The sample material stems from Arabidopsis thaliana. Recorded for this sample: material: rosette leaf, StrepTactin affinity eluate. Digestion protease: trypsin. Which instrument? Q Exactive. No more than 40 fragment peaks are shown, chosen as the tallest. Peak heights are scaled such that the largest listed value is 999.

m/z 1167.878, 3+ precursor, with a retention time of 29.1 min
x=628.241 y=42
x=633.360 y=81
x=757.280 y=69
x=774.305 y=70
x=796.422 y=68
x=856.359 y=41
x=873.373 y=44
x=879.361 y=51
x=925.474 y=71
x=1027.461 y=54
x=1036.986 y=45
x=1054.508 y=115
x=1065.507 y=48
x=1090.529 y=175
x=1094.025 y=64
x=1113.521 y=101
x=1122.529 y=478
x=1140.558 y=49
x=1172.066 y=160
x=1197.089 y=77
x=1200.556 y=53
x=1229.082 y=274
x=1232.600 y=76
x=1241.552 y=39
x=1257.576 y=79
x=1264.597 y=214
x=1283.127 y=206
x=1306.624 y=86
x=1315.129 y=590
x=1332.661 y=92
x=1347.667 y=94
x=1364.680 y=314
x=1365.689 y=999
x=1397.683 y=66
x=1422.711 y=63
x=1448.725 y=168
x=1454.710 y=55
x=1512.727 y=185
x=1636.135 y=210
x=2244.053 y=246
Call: MVGENNEVTANVGGGSSSNK[Carbamidomethyl]M[Oxidation]PTLEEYGTNLTK, probability 35%
Observed mass: 3500.612 Da
Fragment ions: 628.241: b_6-NH3, 633.360: y_6, 757.280: b_7-NH3, 774.305: b_7, 796.422: y_7, 856.359: b_8-NH3, 873.373: b_8, 925.474: y_8, 1027.461: b_10-H2O, 1036.986: y_18²⁺, 1054.508: y_9, 1065.507: y_19²⁺, 1090.529: y_21-CH4SO²⁺, 1094.025: y_20²⁺, 1113.521: y_21-H2O²⁺, 1122.529: y_21²⁺, 1172.066: y_22²⁺, 1197.089: y_23-CH4SO²⁺, 1229.082: y_23²⁺, 1232.600: y_24-CH4SO²⁺, 1241.552: b_12-NH3, 1264.597: y_24²⁺, 1283.127: y_25-CH4SO²⁺, 1306.624: y_25-NH3²⁺, 1315.129: y_25²⁺, 1332.661: y_26-CH4SO²⁺, 1347.667: y_12-H2O, 1364.680: y_26²⁺, 1365.689: y_12, 1448.725: y_13-CH4SO, 1512.727: y_13, 2244.053: y_21